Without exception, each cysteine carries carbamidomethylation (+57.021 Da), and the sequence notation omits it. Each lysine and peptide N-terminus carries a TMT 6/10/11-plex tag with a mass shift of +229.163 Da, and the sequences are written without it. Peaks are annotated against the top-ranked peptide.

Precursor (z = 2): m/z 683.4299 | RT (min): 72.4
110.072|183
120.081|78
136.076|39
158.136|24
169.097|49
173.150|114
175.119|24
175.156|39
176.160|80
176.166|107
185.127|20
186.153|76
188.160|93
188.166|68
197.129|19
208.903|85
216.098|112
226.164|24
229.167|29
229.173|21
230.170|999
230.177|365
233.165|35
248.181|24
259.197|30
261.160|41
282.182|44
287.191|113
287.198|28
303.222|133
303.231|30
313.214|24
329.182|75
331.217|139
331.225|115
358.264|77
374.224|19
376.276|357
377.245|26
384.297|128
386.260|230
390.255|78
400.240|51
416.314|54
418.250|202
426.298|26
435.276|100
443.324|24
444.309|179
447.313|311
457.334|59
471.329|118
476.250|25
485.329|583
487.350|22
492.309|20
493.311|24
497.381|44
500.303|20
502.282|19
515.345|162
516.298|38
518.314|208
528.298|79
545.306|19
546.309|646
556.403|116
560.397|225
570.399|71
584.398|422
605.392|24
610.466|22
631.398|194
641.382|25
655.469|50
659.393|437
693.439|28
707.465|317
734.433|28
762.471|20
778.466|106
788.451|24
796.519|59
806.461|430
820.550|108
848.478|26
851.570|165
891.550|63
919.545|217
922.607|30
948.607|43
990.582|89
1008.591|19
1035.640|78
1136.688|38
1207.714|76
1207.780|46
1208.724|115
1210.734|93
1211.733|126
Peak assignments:
m/z 376.276: y1 +K
m/z 447.313: y2 +A
m/z 560.397: y3 +L
m/z 707.465: y4 +F
m/z 820.550: y5 +I
m/z 948.607: y6 +Q
m/z 1035.640: y7 +S
m/z 331.217: b1 +T
m/z 418.250: b2 +S
m/z 546.309: b3 +Q
m/z 659.393: b4 +I
m/z 806.461: b5 +F
m/z 919.545: b6 +L
m/z 990.582: b7 +A
m/z 358.264: y1-H2O
m/z 400.240: b2-H2O
m/z 528.298: b3-H2O
m/z 641.382: b4-H2O
m/z 788.451: b5-H2O
m/z 303.222: a1
m/z 390.255: a2
m/z 631.398: a4
m/z 778.466: a5
m/z 891.550: a6
m/z 329.182: internal SQI
m/z 476.250: internal SQIF
m/z 120.081: immonium F
m/z 230.170: tag ion
Proposed peptide: TSQIFLAK
Confidence in the match: very high, 99%
Mods: only the fixed ones; Theoretical neutral mass: 1364.8433 Da; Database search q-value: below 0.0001; Source protein: Microtubule-actin cross-linking factor 1, isoforms 1/2/3/4/5 (MACF1, Q9UPN3); Position in protein: 1487-1494; Protein's organism: Homo sapiens; Observed mass: 1364.845 Da; Order not fixed by the main ion series: none

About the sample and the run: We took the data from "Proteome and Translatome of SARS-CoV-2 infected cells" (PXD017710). Sampled organism(s): Homo sapiens. The sample: run type: fraction series; material: cells; fraction: 7. The digestion used trypsin. MS2 spectra: HCD, acquired on Q Exactive HF.